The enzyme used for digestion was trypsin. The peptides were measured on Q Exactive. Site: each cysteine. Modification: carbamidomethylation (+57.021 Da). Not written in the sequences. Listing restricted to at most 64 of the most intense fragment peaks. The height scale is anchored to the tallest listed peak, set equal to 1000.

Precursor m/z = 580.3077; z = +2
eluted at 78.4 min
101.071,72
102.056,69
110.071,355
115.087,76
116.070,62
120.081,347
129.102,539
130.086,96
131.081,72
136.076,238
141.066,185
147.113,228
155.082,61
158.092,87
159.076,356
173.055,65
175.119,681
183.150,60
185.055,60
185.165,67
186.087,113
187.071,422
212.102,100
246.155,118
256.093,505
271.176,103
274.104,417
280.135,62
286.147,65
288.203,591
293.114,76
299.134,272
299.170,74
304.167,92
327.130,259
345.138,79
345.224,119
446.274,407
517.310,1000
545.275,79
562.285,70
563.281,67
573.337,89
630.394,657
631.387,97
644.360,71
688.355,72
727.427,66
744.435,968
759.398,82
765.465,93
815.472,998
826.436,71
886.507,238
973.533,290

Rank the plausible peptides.
ADSAANLASLAR
Chance of being right: 99%
Lower-ranked matches: none

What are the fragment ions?
ion	m/z
y1-NH3	158.092
a2	159.076
y1	175.119
AN internal	186.087
b2	187.071
y2	246.155
b3-H2O	256.093
b3	274.104
ANL internal	299.170
b4-H2O	327.130
b4	345.138
y4	446.274
y5	517.310
y6	630.394
y7	744.435
y8	815.472
y9	886.507
y10	973.533

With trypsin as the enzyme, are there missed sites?
No missed sites.